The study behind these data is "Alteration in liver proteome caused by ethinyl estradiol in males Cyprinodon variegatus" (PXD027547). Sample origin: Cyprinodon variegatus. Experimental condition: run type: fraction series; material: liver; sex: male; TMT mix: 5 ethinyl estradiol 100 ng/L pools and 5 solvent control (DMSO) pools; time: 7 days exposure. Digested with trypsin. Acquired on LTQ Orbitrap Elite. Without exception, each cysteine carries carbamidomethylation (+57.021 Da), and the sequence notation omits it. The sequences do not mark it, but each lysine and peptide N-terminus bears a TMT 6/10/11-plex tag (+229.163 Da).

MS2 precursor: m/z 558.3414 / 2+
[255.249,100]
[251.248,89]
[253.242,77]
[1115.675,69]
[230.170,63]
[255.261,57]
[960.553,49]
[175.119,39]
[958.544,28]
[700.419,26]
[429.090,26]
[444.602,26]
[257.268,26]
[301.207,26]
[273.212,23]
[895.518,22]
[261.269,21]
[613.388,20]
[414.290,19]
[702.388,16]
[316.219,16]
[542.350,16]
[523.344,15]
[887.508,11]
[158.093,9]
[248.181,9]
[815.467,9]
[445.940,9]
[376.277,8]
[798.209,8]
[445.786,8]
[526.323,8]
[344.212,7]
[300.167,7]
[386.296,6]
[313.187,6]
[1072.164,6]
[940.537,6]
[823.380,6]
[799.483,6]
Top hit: AIQASVAAR 99%
Modifications: only the fixed ones
Elemental formula: C45[13C]4H87N14[15N]O14
Precursor mass error: +1.9 ppm
Matched intensity: 36%
Backbone bonds with an ion: 7 of 8
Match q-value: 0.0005
Measured neutral mass: 1114.668 Da
Matched peaks: [(175.119, "y1"), (702.388, "y7"), (815.467, "y8"), (301.207, "b1"), (414.290, "b2"), (542.350, "b3"), (613.388, "b4"), (700.419, "b5"), (799.483, "b6"), (158.093, "y1-NH3"), (300.167, "y3-NH3"), (273.212, "a1"), (386.296, "a2"), (1115.675, "precursor"), (313.187, "internal IQA"), (230.170, "whole tag")]